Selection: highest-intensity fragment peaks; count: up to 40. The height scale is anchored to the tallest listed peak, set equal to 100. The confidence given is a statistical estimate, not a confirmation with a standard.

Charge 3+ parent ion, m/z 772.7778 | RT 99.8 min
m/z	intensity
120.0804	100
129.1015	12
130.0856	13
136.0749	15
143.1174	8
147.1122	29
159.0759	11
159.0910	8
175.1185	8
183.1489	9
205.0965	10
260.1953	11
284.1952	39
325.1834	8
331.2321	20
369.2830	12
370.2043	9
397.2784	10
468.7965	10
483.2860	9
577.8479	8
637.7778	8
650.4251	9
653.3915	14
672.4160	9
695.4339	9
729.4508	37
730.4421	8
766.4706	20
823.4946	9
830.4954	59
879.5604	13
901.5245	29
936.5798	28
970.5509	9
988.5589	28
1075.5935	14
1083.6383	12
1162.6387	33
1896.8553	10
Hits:
- LGLLGGALALGFASSSATGDILAIK, probability 0.99
Chemical formula: C105H178N26O32
Calculated mass: 2315.3100 Da
Precursor error: +0.7 ppm
Measured neutral mass: 2315.312 Da
Residues the ladder does not order: L1-L3, G5-L8, D20-L22
Annotation:
120.0804 → immonium F
830.4954 → y8
284.1952 → b3
729.4508 → y7
1162.6387 → y12
901.5245 → y9
147.1122 → y1
988.5589 → y10
936.5798 → b11
331.2321 → y3
766.4706 → b9
1075.5935 → y11
130.0856 → y1-NH3
879.5604 → b10
129.1015 → y1-H2O
1083.6383 → b12
369.2830 → a4
159.0759 → internal-AS
260.1953 → y2
397.2784 → b4
205.0965 → internal-GF
672.4160 → y6
695.4339 → b8
970.5509 → y10-H2O
143.1174 → a2

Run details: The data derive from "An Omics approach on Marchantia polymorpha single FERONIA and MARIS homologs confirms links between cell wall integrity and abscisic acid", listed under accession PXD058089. The sample is from Marchantia polymorpha. The sample: run type: fraction series; material: thallus with rhizoids; pooled conditions: Tak-1, Tak-2, Mpfer-1, Mpmri-1; extract: strong cation exchange fractionation; fraction: SCX fraction 8. Protease: trypsin. The mass spectrometer used was Q Exactive Plus, with HCD as the fragmentation method.